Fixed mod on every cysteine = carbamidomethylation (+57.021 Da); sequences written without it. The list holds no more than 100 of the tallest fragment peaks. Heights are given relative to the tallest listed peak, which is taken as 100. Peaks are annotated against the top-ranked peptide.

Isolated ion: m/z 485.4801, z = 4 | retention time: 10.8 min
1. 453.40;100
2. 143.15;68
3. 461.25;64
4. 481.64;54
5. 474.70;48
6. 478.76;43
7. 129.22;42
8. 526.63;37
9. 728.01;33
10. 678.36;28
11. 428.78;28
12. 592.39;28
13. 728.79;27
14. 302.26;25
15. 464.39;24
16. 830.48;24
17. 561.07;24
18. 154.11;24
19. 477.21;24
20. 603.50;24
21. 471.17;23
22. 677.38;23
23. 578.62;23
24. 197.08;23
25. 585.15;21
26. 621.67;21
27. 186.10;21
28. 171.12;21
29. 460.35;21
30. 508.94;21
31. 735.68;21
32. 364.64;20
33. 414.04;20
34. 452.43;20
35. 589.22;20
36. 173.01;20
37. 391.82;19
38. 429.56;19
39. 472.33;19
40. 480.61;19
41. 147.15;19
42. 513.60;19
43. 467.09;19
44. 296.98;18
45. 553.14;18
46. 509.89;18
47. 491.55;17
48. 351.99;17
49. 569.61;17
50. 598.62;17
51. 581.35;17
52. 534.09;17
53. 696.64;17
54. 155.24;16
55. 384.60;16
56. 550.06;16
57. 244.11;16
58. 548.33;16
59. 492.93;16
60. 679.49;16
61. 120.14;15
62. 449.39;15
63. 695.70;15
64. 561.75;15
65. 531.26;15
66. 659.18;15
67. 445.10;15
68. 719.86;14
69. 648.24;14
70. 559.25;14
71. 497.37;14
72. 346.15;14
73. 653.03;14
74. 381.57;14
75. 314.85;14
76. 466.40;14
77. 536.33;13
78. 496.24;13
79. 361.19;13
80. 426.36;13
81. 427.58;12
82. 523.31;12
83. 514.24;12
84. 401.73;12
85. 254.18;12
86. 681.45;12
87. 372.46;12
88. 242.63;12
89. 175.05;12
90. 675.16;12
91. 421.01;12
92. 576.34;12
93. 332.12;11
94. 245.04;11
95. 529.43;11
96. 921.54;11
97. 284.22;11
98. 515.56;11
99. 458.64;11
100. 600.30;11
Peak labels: 129.22 -> y1-H2O | 143.15 -> a2 | 147.15 -> y1 | 171.12 -> b2 | 346.15 -> y3 | 453.40 -> y12(3+) | 461.25 -> y4 | 677.38 -> y6 | 728.01 -> y13(2+) | 921.54 -> y8
Top candidate: AVEANPNHGQPM[+15.9949]SEDAKK
Match probability: 99%
PTMs: oxidation on M12
Theoretical neutral mass: 1937.8901 Da
Explained intensity: 19%
Bond coverage: 8 of 17
Residues whose order the peaks leave open: A1-V2, E3-N5, N7-Q10, P11-M12, S13-E14, A16-K17

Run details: This one is from Methylorubrum extorquens PA1. Protease: trypsin. Fragment spectra were generated by HCD and measured on Orbitrap Fusion. Fragment masses are of low resolution, good to about 0.5 m/z.